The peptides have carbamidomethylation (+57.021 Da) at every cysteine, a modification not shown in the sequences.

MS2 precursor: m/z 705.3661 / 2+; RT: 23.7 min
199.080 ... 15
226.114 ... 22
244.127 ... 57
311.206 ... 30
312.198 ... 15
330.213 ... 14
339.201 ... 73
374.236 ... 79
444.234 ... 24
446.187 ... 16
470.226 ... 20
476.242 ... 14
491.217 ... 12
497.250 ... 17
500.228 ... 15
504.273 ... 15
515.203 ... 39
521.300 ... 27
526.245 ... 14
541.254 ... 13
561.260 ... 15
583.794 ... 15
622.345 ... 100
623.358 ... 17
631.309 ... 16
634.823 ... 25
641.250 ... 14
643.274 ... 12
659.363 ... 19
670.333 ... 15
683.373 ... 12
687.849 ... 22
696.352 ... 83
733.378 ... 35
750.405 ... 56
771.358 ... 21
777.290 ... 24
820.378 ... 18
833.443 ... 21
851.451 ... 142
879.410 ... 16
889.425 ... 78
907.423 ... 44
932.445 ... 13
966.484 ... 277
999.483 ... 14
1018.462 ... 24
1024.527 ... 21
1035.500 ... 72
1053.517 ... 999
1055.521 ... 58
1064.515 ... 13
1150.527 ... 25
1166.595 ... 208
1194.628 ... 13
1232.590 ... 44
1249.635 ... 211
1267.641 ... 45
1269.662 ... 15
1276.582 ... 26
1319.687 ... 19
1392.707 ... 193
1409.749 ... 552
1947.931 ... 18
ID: AATISDTQTFNIK (high)
Modifications: none
Formula: C61H100N16O22
Calculated monoisotopic mass: 1408.7198 Da
Mass error: -1.5 ppm
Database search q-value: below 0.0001
Protein: Bleomycin hydrolase (PDIGIT_LOCUS3864, A0A9W4U6T5)
Location: 161-173
Measured neutral mass: 1408.718 Da
Residues the ladder does not order: I12-K13
Explained peaks: b3-H2O 226.11 | b3 244.13 | b4-H2O 339.20 | y3 374.24 | b5 444.23 | int DTQT 446.19 | int QTFN 491.22 | y4-NH3 504.27 | y4 521.30 | b6-H2O 541.25 | y10++ 583.79 | y5 622.35 | prec-H2O++ 696.35 | y6-NH3 733.38 | y6 750.41 | b8-NH3 771.36 | y7-H2O 833.44 | y7 851.45 | b9 889.43 | y8 966.48 | b10-H2O 1018.46 | y9-H2O 1035.50 | y9 1053.52 | b11 1150.53 | y10 1166.60 | y11-H2O 1249.64 | y11 1267.64

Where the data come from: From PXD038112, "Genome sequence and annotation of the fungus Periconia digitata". Sample species: Periconia digitata. Sample conditions: strain: Y3 (CNCM I-4278); material: mycelium. Digestion was done with trypsin. The data come from timsTOF Pro.